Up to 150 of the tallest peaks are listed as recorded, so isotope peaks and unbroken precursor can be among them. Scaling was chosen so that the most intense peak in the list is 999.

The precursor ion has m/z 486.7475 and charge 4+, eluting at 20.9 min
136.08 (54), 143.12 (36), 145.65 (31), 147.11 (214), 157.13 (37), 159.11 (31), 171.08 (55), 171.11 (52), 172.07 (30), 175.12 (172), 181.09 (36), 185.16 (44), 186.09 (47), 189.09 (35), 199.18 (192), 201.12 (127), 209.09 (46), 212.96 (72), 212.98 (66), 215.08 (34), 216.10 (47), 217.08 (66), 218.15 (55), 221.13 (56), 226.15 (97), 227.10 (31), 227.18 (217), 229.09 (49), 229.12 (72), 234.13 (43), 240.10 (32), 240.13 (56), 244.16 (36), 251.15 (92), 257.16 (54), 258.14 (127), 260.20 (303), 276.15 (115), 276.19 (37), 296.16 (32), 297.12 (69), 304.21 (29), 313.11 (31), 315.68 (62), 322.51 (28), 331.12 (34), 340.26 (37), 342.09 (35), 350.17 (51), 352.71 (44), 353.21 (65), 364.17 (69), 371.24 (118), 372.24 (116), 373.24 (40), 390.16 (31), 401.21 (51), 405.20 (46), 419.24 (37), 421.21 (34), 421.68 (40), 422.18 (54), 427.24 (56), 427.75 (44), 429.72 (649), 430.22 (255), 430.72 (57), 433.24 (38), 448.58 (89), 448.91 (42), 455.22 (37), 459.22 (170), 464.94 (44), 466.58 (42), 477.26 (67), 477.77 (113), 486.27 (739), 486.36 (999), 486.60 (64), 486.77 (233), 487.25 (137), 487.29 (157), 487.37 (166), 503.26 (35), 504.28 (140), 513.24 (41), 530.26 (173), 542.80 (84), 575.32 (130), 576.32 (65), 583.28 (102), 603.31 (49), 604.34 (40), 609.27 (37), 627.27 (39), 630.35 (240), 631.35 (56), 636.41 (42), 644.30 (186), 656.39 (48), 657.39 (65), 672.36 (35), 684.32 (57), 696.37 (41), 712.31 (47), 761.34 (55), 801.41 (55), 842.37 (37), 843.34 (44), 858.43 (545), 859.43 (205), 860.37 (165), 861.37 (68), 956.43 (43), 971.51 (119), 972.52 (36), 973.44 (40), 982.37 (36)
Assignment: KGASDANTDLIGGNPKEEK, very high
Elemental formula: C80H134N24O32
Calculated mass: 1942.9596 Da
Precursor error: +0.7 ppm
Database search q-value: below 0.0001
Source protein: Monocarboxylate transporter 1 (SLC16A1, Q3MHW6)
Residues: 224-242
Residues the ladder does not order: K1-A3, S4-D5, T8-D9, G13-N14, P15-K16
Matched peaks:
- 147.11: y1
- 276.15: y2
- 405.20: y3
- 630.35: y5
- 315.68: y5++
- 801.41: y7
- 401.21: y7++
- 858.43: y8
- 429.72: y8++
- 971.51: y9
- 542.80: y10++
- 257.16: b3
- 459.22: b5
- 530.26: b6
- 644.30: b7
- 860.37: b9
- 973.44: b10
- 258.14: y2-H2O
- 421.21: y8-NH3++
- 477.26: y9-H2O++
- 240.13: b3-NH3
- 627.27: b7-NH3
- 364.17: b8-H2O++
- 842.37: b9-H2O
- 843.34: b9-NH3
- 421.68: b9-H2O++
- 422.18: b9-NH3++
- 956.43: b10-NH3
- 143.12: IG-CO internal
- 171.11: IG internal
- 172.07: GN internal
- 186.09: AN internal
- 189.09: TD-CO internal
- 199.18: LI-CO internal
- 201.12: DL-CO internal
- 216.10: NT internal
- 217.08: TD internal
- 226.15: PK internal
- 227.18: LI internal
- 229.09: GGN internal
- 229.12: DL internal
- 313.11: NTD-H2O internal
- 331.12: NTD internal
- 430.22: y8++ iso1
- 430.72: y8++ iso2
- 631.35: y5 iso1
- 859.43: y8 iso1
- 861.37: b9 iso1

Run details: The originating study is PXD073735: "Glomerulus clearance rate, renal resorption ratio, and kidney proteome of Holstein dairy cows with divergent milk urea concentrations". The biological material was derived from Bos taurus. Conditions of this sample: strain: German Holstein; material: kidney cortex and medulla; medium: total mixed ration, 15% crude protein. Cleaved with trypsin. Data were collected on Q Exactive HF.